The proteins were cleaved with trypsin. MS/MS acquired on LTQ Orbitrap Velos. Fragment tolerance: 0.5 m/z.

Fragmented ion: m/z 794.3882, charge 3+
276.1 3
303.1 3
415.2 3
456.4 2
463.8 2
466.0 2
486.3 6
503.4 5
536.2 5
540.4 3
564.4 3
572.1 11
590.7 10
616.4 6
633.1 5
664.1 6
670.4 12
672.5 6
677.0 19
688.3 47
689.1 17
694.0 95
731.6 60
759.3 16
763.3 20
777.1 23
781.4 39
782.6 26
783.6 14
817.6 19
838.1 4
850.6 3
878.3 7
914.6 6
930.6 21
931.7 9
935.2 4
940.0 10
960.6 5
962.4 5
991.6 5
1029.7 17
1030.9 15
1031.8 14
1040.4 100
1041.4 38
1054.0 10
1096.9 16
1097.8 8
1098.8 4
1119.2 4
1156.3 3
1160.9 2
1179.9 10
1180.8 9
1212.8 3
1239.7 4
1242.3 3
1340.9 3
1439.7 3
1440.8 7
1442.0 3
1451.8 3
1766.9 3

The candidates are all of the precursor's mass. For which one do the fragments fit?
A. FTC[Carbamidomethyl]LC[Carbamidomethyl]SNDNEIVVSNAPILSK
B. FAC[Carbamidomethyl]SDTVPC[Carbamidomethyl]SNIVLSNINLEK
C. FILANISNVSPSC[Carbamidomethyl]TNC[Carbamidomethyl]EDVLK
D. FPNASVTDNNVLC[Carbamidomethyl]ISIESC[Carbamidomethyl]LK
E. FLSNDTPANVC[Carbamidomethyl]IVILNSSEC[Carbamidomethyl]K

FAC[Carbamidomethyl]SDTVPC[Carbamidomethyl]SNIVLSNINLEK, choice B.

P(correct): 0.99
Labelled peaks: y2 276.1, y4 503.4, y5 616.4, y7 817.6, y8 930.6, y9 1029.7, y10++ 572.1, y12++ 672.5, b7 781.4, b8 878.3, b12++ 677.0, b13 1451.8, b17++ 940.0, b19++ 1054.0, y4-NH3 486.3, b7-H2O 763.3, y8 M+1 931.7